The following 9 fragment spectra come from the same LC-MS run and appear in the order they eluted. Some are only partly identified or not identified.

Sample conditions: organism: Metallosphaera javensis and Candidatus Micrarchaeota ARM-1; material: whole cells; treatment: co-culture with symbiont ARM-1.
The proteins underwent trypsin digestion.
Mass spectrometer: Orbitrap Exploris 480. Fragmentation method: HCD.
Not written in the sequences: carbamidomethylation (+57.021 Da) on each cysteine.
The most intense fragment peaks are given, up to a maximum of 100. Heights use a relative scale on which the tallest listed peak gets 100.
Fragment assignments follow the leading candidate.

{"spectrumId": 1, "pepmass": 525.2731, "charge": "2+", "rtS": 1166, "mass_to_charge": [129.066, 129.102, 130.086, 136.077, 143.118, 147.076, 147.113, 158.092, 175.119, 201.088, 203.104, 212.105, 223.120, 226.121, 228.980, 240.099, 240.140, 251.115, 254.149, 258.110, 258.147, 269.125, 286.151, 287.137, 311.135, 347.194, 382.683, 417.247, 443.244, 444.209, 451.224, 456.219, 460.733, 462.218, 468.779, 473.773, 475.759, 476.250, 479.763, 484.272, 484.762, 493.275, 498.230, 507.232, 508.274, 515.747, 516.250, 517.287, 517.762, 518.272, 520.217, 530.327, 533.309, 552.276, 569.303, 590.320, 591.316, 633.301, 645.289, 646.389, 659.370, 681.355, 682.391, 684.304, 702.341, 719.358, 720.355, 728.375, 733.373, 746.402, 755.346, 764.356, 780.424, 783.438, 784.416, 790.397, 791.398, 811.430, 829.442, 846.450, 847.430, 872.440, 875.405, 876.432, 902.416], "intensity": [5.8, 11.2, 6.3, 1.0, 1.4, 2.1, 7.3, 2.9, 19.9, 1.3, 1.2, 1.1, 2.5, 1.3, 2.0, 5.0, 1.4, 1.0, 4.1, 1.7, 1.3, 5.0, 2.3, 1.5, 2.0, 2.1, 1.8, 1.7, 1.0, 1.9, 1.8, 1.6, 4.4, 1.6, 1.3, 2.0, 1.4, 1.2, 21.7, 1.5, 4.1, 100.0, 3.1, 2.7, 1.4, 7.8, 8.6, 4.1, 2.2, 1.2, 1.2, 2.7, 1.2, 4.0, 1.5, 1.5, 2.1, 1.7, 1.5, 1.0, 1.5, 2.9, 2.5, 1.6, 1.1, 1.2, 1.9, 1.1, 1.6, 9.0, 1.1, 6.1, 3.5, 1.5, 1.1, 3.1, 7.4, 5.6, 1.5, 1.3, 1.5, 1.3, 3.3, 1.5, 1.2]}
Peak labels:
m/z 175.119: y1
m/z 417.247: y3
m/z 530.327: y4
m/z 659.370: y5
m/z 746.402: y6
m/z 520.217: b4
m/z 633.301: b5
m/z 158.092: y1-NH3
m/z 286.151: y2-H2O
m/z 287.137: y2-NH3
m/z 443.244: y7-NH3++
m/z 456.219: b4-CH4SO
m/z 569.303: b5-CH4SO
m/z 682.391: b6-CH4SO
m/z 728.375: b6-H2O
m/z 811.430: b7-CH4SO
m/z 493.275: precursor-CH4SO++
Candidates:
1) M[Oxidation]RSEILER (85%)

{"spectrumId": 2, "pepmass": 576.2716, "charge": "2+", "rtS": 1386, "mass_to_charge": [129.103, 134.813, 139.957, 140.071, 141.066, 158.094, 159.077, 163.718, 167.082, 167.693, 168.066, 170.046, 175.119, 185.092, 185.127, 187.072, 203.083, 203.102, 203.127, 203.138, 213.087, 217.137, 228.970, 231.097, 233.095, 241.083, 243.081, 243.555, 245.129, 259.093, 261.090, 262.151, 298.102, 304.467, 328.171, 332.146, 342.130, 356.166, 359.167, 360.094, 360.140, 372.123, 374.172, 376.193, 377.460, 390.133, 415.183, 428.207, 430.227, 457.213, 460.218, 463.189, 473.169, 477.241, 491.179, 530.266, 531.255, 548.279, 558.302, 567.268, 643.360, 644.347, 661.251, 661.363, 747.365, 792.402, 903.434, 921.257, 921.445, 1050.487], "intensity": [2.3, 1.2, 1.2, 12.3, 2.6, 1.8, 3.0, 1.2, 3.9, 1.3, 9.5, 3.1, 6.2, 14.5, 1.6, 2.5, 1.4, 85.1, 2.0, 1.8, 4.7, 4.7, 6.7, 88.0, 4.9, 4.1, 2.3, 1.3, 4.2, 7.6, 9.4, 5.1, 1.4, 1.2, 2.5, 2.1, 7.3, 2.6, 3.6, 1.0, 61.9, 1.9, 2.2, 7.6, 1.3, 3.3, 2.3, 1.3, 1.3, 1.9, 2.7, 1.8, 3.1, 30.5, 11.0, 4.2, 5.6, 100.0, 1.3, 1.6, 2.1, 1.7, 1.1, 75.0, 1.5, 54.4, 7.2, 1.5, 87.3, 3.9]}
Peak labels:
m/z 175.119: y1
m/z 262.151: y2
m/z 376.193: y3
m/z 477.241: y4
m/z 548.279: y5
m/z 661.363: y6
m/z 792.402: y7
m/z 921.445: y8
m/z 1050.487: y9
m/z 231.097: b2
m/z 360.140: b3
m/z 491.179: b4
m/z 158.094: y1-NH3
m/z 359.167: y3-NH3
m/z 460.218: y4-NH3
m/z 530.266: y5-H2O
m/z 531.255: y5-NH3
m/z 903.434: y8-H2O
m/z 213.087: b2-H2O
m/z 342.130: b3-H2O
m/z 473.169: b4-H2O
m/z 203.102: a2
m/z 332.146: a3
m/z 567.268: precursor-H2O++
m/z 185.127: int. IA
m/z 233.095: int. EM-CO
m/z 241.083: int. EE-H2O
m/z 243.081: int. EM-H2O
m/z 259.093: int. EE
m/z 261.090: int. EM
m/z 356.166: int. EMI-H2O
m/z 372.123: int. EEM-H2O
m/z 374.172: int. EMI
m/z 390.133: int. EEM
Candidates:
1) TEEMIATNSR (99%)

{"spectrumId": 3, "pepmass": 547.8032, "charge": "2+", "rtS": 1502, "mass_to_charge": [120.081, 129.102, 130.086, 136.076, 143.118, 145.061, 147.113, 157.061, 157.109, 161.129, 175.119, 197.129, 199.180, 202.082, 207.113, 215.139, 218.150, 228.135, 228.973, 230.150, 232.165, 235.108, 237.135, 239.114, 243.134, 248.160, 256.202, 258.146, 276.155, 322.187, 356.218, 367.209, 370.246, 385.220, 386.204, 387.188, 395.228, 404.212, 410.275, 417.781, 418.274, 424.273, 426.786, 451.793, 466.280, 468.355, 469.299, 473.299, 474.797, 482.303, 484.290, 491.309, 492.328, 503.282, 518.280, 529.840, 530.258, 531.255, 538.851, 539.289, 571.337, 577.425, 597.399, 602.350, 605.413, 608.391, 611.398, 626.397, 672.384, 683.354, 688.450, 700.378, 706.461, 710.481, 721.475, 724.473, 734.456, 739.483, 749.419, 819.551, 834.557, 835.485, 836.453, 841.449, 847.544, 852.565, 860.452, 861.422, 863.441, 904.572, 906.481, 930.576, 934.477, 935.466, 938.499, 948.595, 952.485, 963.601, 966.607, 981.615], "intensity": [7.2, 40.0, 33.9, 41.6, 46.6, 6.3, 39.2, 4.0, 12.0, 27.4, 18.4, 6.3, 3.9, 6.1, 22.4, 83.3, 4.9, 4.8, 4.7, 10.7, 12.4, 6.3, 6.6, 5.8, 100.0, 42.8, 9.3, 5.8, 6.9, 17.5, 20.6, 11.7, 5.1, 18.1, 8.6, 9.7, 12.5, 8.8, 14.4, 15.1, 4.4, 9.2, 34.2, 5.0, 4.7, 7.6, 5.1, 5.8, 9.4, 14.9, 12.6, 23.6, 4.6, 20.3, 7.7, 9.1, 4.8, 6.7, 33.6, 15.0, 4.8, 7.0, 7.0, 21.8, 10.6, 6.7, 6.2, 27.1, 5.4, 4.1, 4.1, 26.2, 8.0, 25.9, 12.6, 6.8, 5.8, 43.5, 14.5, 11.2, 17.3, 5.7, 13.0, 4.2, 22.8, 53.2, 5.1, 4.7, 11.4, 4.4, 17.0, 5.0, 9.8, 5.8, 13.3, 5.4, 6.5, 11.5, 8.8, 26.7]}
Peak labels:
m/z 147.113: y1
m/z 218.150: y2
m/z 841.449: y7
m/z 938.499: y8
m/z 129.102: y1-H2O
m/z 130.086: y1-NH3
m/z 237.135: b2-NH3
m/z 539.289: precursor-NH3++
m/z 120.081: imm. F
m/z 136.076: imm. Y
Candidates:
1) RPAFLEYAK (55%)

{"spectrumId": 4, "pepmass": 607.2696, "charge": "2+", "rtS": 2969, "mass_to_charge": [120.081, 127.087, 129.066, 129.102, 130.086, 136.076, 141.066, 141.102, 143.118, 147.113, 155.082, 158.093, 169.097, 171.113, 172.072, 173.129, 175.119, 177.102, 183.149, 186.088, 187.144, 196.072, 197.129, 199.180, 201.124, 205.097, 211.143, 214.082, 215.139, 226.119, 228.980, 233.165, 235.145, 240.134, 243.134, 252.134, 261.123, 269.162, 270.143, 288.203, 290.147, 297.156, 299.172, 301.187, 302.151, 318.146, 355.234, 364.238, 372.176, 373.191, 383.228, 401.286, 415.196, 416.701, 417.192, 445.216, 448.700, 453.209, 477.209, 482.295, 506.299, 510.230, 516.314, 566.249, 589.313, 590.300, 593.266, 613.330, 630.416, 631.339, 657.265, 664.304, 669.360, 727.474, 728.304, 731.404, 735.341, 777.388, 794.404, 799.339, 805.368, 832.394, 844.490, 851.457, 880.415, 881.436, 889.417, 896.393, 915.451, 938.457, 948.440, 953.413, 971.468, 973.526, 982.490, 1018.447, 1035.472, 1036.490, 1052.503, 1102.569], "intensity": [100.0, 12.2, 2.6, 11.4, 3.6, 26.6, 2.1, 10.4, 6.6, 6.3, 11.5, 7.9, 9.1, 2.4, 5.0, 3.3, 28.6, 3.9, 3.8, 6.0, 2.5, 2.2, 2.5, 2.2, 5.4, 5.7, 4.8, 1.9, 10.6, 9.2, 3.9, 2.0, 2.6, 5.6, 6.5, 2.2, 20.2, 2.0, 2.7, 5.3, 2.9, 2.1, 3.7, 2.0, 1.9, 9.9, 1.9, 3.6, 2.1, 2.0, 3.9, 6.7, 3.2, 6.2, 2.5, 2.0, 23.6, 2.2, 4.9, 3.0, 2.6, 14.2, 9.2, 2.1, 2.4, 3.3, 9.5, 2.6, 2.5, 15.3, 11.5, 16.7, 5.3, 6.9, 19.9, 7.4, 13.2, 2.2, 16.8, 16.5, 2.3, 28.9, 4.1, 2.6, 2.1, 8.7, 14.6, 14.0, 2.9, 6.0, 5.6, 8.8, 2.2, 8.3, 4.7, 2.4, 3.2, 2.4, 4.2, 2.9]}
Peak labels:
m/z 175.119: y1
m/z 290.147: y2
m/z 453.209: y3
m/z 510.230: y4
m/z 657.265: y5
m/z 728.304: y6
m/z 799.339: y7
m/z 896.393: y8
m/z 448.700: y8++
m/z 953.413: y9
m/z 477.209: y9++
m/z 261.123: b2
m/z 318.146: b3
m/z 415.196: b4
m/z 158.093: y1-NH3
m/z 593.266: y5-CH4SO
m/z 664.304: y6-CH4SO
m/z 735.341: y7-CH4SO
m/z 832.394: y8-CH4SO
m/z 416.701: y8-CH4SO++
m/z 889.417: y9-CH4SO
m/z 1036.490: y10-CH4SO
m/z 127.087: int. GP-CO
m/z 141.102: int. PA-CO
m/z 155.082: int. GP
m/z 169.097: int. PA
m/z 177.102: int. FG-CO
m/z 205.097: int. FG
m/z 226.119: int. GPA
m/z 240.134: int. PAA
m/z 297.156: int. GPAA
m/z 302.151: int. FGP
m/z 120.081: imm. F
m/z 136.076: imm. Y
Candidates:
1) [Acetyl]-AFGPAAM[Oxidation]GYDR (99%)

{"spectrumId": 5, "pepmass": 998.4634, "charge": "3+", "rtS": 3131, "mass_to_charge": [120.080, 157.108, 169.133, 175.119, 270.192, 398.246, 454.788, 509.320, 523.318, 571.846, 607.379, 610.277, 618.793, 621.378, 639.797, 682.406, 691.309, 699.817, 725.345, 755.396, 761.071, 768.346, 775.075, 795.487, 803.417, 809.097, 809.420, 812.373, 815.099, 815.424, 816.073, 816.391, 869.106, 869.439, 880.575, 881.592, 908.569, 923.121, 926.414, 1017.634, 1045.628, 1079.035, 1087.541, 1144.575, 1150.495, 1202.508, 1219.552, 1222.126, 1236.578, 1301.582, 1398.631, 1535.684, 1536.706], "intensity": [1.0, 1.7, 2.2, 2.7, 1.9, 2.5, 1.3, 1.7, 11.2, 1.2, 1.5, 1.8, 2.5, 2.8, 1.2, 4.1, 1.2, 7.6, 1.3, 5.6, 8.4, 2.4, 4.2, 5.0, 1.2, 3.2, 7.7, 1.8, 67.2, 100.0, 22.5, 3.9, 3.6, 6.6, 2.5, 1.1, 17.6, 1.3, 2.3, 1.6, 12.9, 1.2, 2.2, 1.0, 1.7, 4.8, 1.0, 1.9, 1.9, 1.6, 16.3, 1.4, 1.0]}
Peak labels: no assignments
Candidates: no confident match

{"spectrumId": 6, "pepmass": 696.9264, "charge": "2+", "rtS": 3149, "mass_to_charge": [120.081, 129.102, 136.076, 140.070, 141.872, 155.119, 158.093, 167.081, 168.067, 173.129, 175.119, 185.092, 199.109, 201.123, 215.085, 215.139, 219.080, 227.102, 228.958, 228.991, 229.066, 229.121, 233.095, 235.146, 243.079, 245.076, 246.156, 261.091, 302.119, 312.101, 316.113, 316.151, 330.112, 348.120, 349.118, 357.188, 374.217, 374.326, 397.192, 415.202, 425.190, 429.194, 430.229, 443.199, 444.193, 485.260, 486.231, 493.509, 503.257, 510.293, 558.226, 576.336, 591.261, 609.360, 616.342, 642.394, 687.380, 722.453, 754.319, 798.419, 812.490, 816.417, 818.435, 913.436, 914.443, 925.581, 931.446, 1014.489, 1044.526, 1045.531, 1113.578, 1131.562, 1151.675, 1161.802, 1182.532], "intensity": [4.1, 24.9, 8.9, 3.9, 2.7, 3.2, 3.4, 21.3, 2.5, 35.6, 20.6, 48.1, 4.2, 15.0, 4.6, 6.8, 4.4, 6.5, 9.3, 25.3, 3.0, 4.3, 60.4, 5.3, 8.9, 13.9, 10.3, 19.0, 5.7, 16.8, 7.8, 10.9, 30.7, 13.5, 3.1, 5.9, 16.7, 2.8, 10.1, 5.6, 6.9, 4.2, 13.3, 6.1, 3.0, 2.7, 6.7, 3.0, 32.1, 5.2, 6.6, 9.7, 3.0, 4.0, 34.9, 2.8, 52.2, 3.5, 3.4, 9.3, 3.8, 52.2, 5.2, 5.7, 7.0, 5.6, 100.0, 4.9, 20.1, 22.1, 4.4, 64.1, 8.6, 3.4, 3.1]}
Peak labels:
m/z 430.229: y4
m/z 642.394: y6
m/z 812.490: y8
m/z 925.581: y9
m/z 1151.675: y11
m/z 576.336: y11++
m/z 129.102: y1-H2O
m/z 316.151: y3-NH3
Candidates:
1) KIPELGIVIPGEK (90%)

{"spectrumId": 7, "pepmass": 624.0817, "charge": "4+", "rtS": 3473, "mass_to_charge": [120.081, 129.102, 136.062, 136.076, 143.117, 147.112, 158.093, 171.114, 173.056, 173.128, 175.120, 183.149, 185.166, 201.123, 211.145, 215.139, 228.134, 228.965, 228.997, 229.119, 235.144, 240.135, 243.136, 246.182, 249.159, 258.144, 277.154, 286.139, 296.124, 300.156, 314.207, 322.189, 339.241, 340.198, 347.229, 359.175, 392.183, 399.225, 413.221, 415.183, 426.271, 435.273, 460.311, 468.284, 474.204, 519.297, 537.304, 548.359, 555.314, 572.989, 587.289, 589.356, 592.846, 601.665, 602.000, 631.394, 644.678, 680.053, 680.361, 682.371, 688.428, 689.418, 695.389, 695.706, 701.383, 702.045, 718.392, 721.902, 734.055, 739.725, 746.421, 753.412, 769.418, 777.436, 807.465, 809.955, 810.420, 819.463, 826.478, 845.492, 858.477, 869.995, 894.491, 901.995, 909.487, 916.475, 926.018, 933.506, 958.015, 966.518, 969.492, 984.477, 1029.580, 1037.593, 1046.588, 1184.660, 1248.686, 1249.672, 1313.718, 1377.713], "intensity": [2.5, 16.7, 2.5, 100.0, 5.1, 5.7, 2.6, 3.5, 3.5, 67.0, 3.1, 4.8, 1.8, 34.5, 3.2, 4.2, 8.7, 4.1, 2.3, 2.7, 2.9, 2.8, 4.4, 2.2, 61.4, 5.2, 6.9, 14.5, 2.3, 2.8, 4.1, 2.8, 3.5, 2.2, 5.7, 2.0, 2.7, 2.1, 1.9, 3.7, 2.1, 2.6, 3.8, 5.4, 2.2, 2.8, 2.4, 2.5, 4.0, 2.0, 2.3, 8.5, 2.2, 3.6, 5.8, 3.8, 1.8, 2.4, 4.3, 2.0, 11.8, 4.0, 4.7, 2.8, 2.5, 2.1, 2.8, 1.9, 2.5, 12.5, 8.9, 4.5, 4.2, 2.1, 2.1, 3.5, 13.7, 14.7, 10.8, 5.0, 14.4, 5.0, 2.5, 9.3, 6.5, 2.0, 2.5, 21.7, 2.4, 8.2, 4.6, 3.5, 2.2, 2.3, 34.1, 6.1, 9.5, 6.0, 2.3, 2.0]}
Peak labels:
m/z 175.120: y1
m/z 322.189: y2
m/z 435.273: y3
m/z 548.359: y4
m/z 695.389: y5
m/z 810.420: y6
m/z 909.487: y7
m/z 1037.593: y8
m/z 519.297: y8++
m/z 1248.686: y10
m/z 1377.713: y11
m/z 753.412: y12++
m/z 809.955: y13++
m/z 858.477: y14++
m/z 901.995: y15++
m/z 601.665: y15+++
m/z 966.518: y16++
m/z 644.678: y16+++
m/z 682.371: y17+++
m/z 701.383: y18+++
m/z 739.725: y19+++
m/z 277.154: b2
m/z 392.183: b3
m/z 158.093: y1-NH3
m/z 631.394: y5-CH4SO
m/z 746.421: y6-CH4SO
m/z 845.492: y7-CH4SO
m/z 1313.718: y11-CH4SO
m/z 680.361: y11-H2O++
m/z 826.478: y14-CH4SO++
m/z 869.995: y15-CH4SO++
m/z 958.015: y16-NH3++
m/z 249.159: a2
m/z 286.139: int. IDG
m/z 300.156: int. GLE
m/z 339.241: int. PLK
m/z 340.198: int. PNK
m/z 399.225: int. IDGL
m/z 415.183: int. DGLE
m/z 426.271: int. SPLK
m/z 468.284: int. PLKE
m/z 120.081: imm. F
m/z 136.076: imm. Y
m/z 602.000: y15+++ M+1
Candidates:
1) YIDGLESPLKEPNKVDM[Oxidation]IIFR (99%)

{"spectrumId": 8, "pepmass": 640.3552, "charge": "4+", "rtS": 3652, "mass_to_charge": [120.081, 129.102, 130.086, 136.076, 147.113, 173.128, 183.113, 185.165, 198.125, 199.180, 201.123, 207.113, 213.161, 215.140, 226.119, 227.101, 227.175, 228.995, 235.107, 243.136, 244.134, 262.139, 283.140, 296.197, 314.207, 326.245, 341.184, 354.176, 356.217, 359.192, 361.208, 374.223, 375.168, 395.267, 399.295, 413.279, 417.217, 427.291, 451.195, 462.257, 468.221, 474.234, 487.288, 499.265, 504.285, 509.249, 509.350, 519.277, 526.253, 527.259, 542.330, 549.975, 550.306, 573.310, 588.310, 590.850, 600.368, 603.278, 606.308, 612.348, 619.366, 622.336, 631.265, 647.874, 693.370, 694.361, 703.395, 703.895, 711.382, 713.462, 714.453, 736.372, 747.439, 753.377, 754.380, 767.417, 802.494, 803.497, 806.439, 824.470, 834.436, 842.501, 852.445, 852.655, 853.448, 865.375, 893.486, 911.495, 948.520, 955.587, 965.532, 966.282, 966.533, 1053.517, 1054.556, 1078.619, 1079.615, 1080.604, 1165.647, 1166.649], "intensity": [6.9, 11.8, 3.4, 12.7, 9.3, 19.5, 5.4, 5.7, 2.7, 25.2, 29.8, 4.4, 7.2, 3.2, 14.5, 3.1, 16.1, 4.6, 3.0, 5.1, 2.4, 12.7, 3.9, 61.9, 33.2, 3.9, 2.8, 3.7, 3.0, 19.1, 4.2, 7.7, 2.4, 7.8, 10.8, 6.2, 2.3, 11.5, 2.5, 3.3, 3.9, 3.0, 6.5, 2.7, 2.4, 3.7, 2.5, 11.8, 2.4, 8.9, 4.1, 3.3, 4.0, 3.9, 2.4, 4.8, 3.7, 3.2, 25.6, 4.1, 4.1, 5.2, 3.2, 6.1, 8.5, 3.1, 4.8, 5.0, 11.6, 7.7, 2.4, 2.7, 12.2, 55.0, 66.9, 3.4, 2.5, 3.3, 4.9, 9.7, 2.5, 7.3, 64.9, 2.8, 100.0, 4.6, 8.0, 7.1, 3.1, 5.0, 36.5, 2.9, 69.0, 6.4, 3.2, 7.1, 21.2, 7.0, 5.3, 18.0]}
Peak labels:
m/z 147.113: y1
m/z 600.368: y5
m/z 713.462: y6
m/z 842.501: y7
m/z 955.587: y8
m/z 542.330: y9++
m/z 590.850: y10++
m/z 619.366: y11++
m/z 647.874: y12++
m/z 549.975: y15+++
m/z 527.259: b4
m/z 711.382: b6
m/z 824.470: b7
m/z 911.495: b8
m/z 129.102: y1-H2O
m/z 130.086: y1-NH3
m/z 703.395: y13-NH3++
m/z 767.417: y14-NH3++
m/z 509.249: b4-H2O
m/z 622.336: b5-H2O
m/z 693.370: b6-H2O
m/z 893.486: b8-H2O
m/z 499.265: a4
m/z 120.081: imm. F
m/z 550.306: y15+++ M+1
m/z 703.895: y13-NH3++ M+1
Candidates:
1) EFLHLAISPQQGGPQLELVKPEK (90%)
Probable second peptide in the scan: LSIIVFSGTVDK (2+, m/z 639.87): b2 201.123, y2 262.139, b3 314.207, y3 361.208, b4 427.291, y4 462.257, y5 519.277, y6 606.308, y7 753.377, y8 852.445, y9 965.532, y10 1078.619, y11 1165.647

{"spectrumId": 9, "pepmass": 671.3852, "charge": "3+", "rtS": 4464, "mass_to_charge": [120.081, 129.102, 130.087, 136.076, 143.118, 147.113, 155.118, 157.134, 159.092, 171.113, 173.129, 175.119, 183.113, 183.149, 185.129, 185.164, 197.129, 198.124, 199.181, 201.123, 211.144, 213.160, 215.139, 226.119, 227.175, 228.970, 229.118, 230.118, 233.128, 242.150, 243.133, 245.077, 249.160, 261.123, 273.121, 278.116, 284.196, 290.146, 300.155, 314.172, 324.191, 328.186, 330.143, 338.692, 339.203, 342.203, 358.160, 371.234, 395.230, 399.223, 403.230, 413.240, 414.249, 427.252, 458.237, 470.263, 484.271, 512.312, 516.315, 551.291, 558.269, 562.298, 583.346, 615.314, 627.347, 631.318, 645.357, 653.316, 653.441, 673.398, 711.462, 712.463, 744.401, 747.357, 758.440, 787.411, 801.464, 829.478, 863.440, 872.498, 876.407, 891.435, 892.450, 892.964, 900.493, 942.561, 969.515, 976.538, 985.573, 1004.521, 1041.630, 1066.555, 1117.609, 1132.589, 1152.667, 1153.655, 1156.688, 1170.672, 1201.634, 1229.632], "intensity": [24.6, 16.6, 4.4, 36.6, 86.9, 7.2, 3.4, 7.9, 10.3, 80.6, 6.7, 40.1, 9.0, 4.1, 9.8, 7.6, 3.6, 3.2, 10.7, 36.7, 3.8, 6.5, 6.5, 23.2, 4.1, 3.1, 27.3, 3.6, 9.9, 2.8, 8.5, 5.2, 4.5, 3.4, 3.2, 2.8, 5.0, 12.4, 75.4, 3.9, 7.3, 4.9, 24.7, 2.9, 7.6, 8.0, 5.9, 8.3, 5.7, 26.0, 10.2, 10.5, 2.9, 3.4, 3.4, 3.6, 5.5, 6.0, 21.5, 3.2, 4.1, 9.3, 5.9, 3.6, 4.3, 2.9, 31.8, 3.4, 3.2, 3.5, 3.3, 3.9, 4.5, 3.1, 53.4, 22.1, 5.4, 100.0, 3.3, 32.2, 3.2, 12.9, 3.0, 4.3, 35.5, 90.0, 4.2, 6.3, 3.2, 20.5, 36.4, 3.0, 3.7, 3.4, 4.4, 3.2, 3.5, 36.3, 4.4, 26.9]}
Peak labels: no assignments
Candidates: no confident match
Some peaks fit a peptide that may have been co-isolated: AVEVLALELLDR (2+, m/z 670.89): b2 171.113, y1 175.119, y2 290.146, b3 300.155, b4 399.223, y3 403.230, b5 512.312, y4 516.315, b6 583.346, y5 645.357, y6 758.440, y7 829.478, y8 942.561, y9 1041.630, y10 1170.672